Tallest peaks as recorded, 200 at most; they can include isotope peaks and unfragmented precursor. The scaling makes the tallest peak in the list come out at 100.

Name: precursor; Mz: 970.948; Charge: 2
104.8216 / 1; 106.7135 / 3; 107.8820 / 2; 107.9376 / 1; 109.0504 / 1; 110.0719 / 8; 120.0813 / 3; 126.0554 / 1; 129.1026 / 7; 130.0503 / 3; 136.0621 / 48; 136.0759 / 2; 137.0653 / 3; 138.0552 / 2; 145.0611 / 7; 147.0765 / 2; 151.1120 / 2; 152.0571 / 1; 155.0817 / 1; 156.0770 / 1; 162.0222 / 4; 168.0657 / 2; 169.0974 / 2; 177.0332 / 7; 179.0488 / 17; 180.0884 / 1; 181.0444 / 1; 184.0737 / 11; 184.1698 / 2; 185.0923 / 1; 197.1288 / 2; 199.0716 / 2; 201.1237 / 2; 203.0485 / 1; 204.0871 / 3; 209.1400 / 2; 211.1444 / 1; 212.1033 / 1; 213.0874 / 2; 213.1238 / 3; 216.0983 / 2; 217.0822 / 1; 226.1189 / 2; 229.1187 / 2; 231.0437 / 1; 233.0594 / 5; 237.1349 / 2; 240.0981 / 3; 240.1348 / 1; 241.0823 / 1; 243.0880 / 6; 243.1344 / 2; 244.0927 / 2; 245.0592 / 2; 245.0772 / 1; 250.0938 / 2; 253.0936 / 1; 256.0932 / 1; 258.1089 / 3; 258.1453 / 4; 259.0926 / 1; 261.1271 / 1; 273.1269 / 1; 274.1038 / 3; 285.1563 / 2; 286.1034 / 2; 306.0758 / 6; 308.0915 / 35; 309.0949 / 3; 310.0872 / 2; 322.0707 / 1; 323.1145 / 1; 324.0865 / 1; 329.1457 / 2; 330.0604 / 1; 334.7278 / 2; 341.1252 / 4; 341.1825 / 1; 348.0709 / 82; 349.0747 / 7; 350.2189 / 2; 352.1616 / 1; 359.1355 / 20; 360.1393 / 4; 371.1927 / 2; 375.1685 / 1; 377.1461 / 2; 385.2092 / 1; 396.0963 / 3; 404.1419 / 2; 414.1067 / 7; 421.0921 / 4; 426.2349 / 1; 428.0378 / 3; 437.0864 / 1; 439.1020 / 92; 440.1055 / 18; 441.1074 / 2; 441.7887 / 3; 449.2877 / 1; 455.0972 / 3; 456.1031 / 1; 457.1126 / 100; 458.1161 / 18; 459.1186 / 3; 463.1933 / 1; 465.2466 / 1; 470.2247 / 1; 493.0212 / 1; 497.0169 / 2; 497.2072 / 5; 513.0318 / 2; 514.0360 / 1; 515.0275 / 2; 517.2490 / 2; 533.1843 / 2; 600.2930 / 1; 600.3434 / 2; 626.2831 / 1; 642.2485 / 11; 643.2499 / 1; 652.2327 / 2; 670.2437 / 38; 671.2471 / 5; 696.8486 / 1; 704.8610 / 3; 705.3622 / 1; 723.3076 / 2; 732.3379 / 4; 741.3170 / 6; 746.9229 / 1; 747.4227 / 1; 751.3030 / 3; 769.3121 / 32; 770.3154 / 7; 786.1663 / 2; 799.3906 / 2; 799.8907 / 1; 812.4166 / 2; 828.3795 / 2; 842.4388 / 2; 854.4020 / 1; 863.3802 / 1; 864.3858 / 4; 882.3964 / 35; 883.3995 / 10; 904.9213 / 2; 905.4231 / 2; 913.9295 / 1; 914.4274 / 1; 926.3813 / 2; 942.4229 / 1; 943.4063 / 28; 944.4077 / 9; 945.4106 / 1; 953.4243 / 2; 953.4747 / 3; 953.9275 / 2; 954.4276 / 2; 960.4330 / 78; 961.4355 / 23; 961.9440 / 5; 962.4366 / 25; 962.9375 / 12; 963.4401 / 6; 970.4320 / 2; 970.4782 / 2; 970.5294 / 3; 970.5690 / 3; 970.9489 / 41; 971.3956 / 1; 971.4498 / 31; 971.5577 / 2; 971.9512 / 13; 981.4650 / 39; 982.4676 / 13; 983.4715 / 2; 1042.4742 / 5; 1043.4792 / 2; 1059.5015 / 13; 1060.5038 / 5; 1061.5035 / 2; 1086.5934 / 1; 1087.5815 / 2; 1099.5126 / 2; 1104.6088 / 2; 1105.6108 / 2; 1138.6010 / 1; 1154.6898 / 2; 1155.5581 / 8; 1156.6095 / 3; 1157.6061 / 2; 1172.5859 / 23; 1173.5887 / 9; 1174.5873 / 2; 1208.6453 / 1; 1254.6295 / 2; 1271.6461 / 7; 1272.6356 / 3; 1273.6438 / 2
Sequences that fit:
* [Acetyl]-SSSNDHVLVPMSQRNNN | 0.99
Modified residues: acetylation on the N-terminus
Elemental formula: C77H125N27O30S
Share of listed intensity explained: 45%
Bond coverage: 11 of 16
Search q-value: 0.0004
Protein: Broad substrate specificity ATP-binding cassette transporter ABCG2 (Abcg2, Q7TMS5)
Location: 2-18
Ions assigned: 110.0719 imm H, 130.0503 b1, 199.0716 b2-H2O, 217.0822 b2, 286.1034 b3-H2O, 350.2189 int. HVL, 352.1616 int. DHV, 404.1419 int. SSND, 449.2877 int. HVLV, 465.2466 int. DHVL, 517.2490 y4, 533.1843 b5, 600.2930 int. PMSQR, 642.2485 a6, 643.2499 a6 isotope, 652.2327 b6-H2O, 670.2437 b6, 671.2471 b6 isotope, 704.8610 y12++, 705.3622 y12++ isotope, 732.3379 y6, 741.3170 a7, 751.3030 b7-H2O, 769.3121 b7, 770.3154 b7 isotope, 854.4020 y15-NH3++, 863.3802 y7, 864.3858 b8-H2O, 882.3964 b8, 883.3995 b8 isotope, 904.9213 b16++, 905.4231 b16++ isotope, 942.4229 y8-H2O, 943.4063 y8-NH3, 944.4077 y8-NH3 isotope, 945.4106 y8-NH3 2nd isotope, 953.4747 a9, 960.4330 y8, 961.4355 y8 isotope, 962.4366 precursor-NH3++, 962.9375 precursor-NH3++ isotope, 963.4401 precursor-NH3++ 2nd isotope, 970.9489 precursor++, 971.4498 precursor++ isotope, 971.9512 precursor++ 2nd isotope, 981.4650 b9, 982.4676 b9 isotope, 983.4715 b9 2nd isotope, 1042.4742 y9-NH3, 1043.4792 y9-NH3 isotope, 1059.5015 y9, 1060.5038 y9 isotope, 1061.5035 y9 2nd isotope, 1155.5581 y10-NH3, 1172.5859 y10, 1173.5887 y10 isotope, 1174.5873 y10 2nd isotope, 1254.6295 y11-NH3, 1271.6461 y11

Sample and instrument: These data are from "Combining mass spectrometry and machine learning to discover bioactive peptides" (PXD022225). The sample comes from Mus musculus. The peptides were analyzed without enzymatic digestion. The technique used to fragment the peptides was HCD.